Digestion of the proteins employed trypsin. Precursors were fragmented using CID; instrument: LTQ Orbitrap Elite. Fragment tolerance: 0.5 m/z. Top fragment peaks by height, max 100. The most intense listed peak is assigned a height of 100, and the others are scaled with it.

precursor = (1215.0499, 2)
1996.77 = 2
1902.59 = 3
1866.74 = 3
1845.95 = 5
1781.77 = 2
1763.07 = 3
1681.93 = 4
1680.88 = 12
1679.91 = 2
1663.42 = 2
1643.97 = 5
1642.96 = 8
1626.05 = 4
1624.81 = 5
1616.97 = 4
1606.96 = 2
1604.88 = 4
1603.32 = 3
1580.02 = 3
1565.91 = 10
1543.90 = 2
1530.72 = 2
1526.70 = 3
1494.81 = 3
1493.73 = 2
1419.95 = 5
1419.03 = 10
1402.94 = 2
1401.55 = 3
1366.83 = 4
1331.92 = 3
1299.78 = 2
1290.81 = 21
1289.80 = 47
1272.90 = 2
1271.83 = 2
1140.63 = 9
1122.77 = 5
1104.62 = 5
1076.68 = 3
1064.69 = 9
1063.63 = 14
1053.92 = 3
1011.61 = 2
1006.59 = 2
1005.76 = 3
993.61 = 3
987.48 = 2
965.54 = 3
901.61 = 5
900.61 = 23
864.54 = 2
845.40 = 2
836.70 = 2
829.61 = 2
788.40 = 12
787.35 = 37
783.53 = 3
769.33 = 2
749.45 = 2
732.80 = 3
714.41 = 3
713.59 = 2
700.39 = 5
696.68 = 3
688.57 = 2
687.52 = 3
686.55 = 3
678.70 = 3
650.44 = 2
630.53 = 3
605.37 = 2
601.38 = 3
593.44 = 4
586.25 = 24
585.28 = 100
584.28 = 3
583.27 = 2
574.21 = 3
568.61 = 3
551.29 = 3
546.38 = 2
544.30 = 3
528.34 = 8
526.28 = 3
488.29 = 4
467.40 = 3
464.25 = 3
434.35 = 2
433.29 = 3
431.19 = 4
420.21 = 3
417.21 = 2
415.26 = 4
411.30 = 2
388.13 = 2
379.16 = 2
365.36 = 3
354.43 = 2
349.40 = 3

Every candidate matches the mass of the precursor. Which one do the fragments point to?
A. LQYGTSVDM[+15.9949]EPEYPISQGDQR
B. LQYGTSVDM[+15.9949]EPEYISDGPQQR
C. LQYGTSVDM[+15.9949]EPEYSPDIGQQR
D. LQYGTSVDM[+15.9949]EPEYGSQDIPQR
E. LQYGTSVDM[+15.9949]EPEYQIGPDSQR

B: LQYGTSVDM[+15.9949]EPEYISDGPQQR.

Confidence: confident
Annotated peaks: y3 (431.19), y4 (528.34), y5 (585.28), y6 (700.39), y7 (787.35), y8 (900.61), y9 (1063.63), y11 (1289.80), y12 (1419.03), y13 (1565.91), y13²⁺ (783.53), y14 (1680.88), b6 (650.44), b7 (749.45), b8 (864.54), b9 (1011.61), b10 (1140.63), b12 (1366.83), b14 (1642.96), y11-H2O (1271.83), b5-NH3 (546.38), b9-H2O (993.61), b14-H2O (1624.81), y5 M+1 (586.25), y7 M+1 (788.40), y8 M+1 (901.61), y9 M+1 (1064.69), y11-H2O M+1 (1272.90), y11 M+1 (1290.81), y12 M+1 (1419.95), b14 M+1 (1643.97), y14 M+1 (1681.93)